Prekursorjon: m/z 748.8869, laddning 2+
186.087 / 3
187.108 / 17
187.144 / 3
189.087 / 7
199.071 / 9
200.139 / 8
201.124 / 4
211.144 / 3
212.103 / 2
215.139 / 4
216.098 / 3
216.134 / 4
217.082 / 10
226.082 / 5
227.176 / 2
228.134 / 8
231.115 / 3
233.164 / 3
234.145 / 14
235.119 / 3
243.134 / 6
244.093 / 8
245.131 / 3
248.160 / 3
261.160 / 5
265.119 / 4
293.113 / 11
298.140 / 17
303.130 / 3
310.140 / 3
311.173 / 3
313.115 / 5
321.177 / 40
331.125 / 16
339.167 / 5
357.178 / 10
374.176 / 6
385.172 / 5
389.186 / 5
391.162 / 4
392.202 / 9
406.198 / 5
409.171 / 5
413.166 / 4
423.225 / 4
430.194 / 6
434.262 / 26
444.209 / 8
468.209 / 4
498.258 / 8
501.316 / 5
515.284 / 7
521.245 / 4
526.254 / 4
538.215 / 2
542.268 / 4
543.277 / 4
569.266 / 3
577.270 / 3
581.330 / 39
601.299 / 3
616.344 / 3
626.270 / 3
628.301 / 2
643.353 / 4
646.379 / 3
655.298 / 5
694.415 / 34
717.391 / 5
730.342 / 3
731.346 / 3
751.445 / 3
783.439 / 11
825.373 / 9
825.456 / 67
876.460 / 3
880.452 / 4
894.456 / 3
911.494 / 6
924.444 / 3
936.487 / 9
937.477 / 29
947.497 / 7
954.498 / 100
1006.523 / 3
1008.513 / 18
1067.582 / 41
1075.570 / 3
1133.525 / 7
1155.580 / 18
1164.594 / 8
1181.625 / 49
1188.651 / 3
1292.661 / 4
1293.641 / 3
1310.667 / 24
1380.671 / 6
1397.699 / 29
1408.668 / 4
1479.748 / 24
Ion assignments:
y2 +SK: 234.145
y3 +S: 321.177
y4 +L: 434.262
y5 +F: 581.330
y6 +L: 694.415
y7 +M: 825.456
y8 +E: 954.498
y9 +L: 1067.582
y10 +N: 1181.625
y11 +E: 1310.667
y12 +S: 1397.699
b2 +VS: 187.108
b4 +EN: 430.194
b5 +L: 543.277
y2-18: 216.134
y8-18: 936.487
y8-17: 937.477
y10-17: 1164.594
y11-18: 1292.661
y11-17: 1293.641
y12-17: 1380.671
b3-18: 298.140
b4-17: 413.166
b5-17: 526.254
b6-17: 655.298
a5: 515.284
int. SE-28: 189.087
int. SE-18: 199.071
int. NL-28: 200.139
int. LS: 201.124
int. LE-28: 215.139
int. EN-28: 216.098
int. SE: 217.082
int. EN-18: 226.082
int. NL: 228.134
int. LF-28: 233.164
int. LE: 243.134
int. EN: 244.093
int. ML: 245.131
int. LF: 261.160
int. SEN-18: 313.115
int. SEN: 331.125
int. ENL-18: 339.167
int. ENL: 357.178
int. LEM: 374.176
int. MLF: 392.202
int. SENL: 444.209
int. EMLF: 521.245
Match: VSENLEMLFLSSK (near certain, 99%)
Elemental formula: C66H109N15O22S
Calculated monoisotopic mass: 1495.7592 Da
Precursor mass error: +0.0 ppm
Explained intensity: 74%
Source protein: ATP-dependent RNA helicase DBP10 (DBP10, Q12389)
Location: 348-360
Order not fixed by the main ion series: S12-K13

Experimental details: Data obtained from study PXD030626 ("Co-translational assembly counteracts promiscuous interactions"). Sample origin: Saccharomyces cerevisiae. Conditions of this sample: material: affinity pull-down eluate. Protease for the digest: trypsin. The instrument was Orbitrap Fusion Lumos. The peak lists were processed by MaxQuant, which moves fragments of known charge to their 1+ m/z.